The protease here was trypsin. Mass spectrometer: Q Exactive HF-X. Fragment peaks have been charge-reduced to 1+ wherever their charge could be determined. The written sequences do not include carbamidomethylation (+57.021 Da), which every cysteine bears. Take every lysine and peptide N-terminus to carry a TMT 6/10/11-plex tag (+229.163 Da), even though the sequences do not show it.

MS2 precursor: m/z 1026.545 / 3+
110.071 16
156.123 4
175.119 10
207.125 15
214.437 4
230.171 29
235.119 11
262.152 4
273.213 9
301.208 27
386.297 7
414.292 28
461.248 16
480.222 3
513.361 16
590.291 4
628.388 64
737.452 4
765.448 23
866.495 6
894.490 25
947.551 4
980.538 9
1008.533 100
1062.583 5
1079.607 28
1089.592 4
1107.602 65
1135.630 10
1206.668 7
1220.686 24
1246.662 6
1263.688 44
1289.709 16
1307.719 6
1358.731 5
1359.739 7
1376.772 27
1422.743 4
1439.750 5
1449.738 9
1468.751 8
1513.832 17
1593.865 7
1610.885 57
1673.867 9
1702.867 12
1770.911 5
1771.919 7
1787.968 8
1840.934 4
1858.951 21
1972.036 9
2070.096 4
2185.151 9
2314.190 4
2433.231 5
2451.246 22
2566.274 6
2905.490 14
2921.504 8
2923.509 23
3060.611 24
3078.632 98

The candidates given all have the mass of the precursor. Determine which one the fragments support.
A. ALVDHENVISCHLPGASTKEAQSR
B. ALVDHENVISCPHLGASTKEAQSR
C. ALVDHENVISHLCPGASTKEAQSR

The answer is ALVDHENVISCPHLGASTKEAQSR, option B.

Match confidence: very strong
Ions assigned:
1008.533: b7
1107.602: b8
628.388: b4
1610.885: y13
1263.688: y10
230.171: tag ion
414.292: b2
1079.607: a8
1376.772: y11
301.208: b1
894.490: b6
1220.686: b9
765.448: b5
1513.832: y12
1289.709: b10-H2O
461.248: y4
513.361: b3
110.071: Imm-H
207.125: internal PH-CO
235.119: internal PH
1135.630: y8
175.119: y1
273.213: a1
1449.738: b11-H2O
980.538: a7
1206.668: y9
1771.919: y14 isotope
386.297: a2
1593.865: y13-NH3
1359.739: y11-NH3
1307.719: b10
1246.662: y10-NH3
866.495: a6
1770.911: y14
2433.231: y20-NH3
737.452: a5
2070.096: y17
1840.934: y15-NH3
262.152: y2
590.291: y5
947.551: y6
1089.592: b8-H2O
480.222: internal HENV